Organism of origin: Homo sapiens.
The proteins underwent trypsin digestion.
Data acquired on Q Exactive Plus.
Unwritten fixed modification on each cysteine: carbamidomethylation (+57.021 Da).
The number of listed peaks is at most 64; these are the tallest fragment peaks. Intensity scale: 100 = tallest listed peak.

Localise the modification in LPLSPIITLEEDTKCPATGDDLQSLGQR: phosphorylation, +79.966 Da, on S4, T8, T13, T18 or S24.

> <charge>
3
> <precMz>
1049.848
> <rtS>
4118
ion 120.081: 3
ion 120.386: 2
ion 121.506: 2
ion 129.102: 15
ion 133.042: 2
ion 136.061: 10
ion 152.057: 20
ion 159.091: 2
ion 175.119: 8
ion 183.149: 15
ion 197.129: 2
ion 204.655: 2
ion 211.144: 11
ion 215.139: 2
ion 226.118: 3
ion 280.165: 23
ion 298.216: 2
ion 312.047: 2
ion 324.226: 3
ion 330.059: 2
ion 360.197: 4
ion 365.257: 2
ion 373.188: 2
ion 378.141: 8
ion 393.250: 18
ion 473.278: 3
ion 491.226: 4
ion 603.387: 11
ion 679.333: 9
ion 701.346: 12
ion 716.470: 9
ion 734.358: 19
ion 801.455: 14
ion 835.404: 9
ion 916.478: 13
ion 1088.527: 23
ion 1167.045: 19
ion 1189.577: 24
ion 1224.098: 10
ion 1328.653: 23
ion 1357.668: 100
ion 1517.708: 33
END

S4 is the site: LPLS(ph)PIITLEEDTKCPATGDDLQSLGQR. On the basis of b4 at 491.226 and y22^2 at 1224.098, the site that fits is S4, not T8. When tested against b4 at 491.226 and y22^2 at 1224.098, the placement at S4 holds and the placement at T13 does not. The signal assigned to y11 at 1189.577, y22^2 at 1224.098 and y13 at 1357.668 is compatible with S4 and not with T18.

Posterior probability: 99%
Fragment matches: 175.119 y1, 360.197 y3, 473.278 y4, 801.455 y7, 916.478 y8, 1088.527 y10, 1189.577 y11, 1357.668 y13, 679.333 y13^2, 1517.708 y14, 1224.098 y22^2, 211.144 b2, 324.226 b3, 491.226 b4, 393.250 b4-H3PO4, 603.387 b6-H3PO4, 716.470 b7-H3PO4, 183.149 a2, 197.129 IT-H2O internal, 215.139 IT internal, 378.141 PLS(ph) internal, 133.042 imm(C(cam))